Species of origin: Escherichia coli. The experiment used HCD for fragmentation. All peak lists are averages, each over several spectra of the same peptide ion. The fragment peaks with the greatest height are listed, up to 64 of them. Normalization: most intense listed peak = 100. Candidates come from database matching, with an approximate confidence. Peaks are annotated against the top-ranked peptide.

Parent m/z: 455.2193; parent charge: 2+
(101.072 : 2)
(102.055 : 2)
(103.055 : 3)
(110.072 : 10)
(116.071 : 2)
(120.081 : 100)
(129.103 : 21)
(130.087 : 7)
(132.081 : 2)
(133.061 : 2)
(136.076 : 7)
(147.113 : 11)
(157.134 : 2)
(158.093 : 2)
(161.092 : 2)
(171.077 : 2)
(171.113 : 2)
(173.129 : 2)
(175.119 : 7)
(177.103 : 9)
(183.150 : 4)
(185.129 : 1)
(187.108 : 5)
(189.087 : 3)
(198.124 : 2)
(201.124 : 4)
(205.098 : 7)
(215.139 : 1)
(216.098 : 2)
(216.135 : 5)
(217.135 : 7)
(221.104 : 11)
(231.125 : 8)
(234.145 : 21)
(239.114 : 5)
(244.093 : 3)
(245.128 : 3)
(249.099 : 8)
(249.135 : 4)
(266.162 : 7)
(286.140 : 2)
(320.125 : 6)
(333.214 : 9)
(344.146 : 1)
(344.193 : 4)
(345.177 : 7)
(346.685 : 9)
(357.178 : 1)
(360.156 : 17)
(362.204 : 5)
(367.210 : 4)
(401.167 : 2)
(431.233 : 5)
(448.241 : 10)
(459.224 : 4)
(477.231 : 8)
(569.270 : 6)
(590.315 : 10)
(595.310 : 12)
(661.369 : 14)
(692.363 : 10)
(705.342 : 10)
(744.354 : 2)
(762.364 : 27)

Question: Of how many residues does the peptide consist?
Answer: 8 amino acid residues.

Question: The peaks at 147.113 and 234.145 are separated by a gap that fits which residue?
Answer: The match is serine (S): gap 87.032, residue mass 87.032.

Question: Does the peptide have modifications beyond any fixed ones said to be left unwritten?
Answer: Nope.

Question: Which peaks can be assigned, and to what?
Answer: Q immonium = 101.07, F immonium = 120.08, y1-H2O = 129.10, y1-NH3 = 130.09, y1 = 147.11, a2 = 177.10, b2 = 205.10, int(QS) = 216.10, y2-H2O = 216.14, y2 = 234.15, int(DQ) = 244.09, int(GDL) = 286.14, b3 = 320.13, int(DLD) = 344.15, y3-H2O = 344.19, y3-NH3 = 345.18, int(LDQ) = 357.18, y3 = 362.20, int(GDLD) = 401.17, y4-H2O = 459.22, y4 = 477.23, y5 = 590.32, y6 = 705.34, y7-H2O = 744.35, y7 = 762.36

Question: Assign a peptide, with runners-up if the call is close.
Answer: FGDLDQSK, very strong, 99%